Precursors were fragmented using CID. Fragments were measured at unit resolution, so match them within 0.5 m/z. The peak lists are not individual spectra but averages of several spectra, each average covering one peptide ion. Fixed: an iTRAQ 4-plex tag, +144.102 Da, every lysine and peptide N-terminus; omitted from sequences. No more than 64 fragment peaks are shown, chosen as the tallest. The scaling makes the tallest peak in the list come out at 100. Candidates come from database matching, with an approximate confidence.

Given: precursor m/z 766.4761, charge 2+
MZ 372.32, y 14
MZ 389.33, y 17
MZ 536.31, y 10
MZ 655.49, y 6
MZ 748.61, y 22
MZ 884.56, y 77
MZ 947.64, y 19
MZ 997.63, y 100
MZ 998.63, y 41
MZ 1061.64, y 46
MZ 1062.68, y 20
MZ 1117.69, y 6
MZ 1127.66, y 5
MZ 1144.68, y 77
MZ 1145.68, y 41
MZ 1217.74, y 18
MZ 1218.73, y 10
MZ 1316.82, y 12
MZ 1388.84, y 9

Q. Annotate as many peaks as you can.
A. y7 at 947.64 | y8 +N at 1061.64 | y10 +GV at 1217.74 | y11 +V at 1316.82 | b3 +AVG at 372.32 | b8 at 884.56 | b9 +L at 997.63 | b10 +F at 1144.68 | b6-17 at 655.49 | b10-17 at 1127.66 | b9 M+1 at 998.63 | y8 M+1 at 1062.68 | b10 M+1 at 1145.68 | y10 M+1 at 1218.73

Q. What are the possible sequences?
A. AVGVNSIVLFPK
Chance of being right: 99%
Runners-up: none close

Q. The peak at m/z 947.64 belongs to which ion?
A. The ion y7 accounts for m/z 947.64: the last 7 residues (SIVLFPK), charge 1+.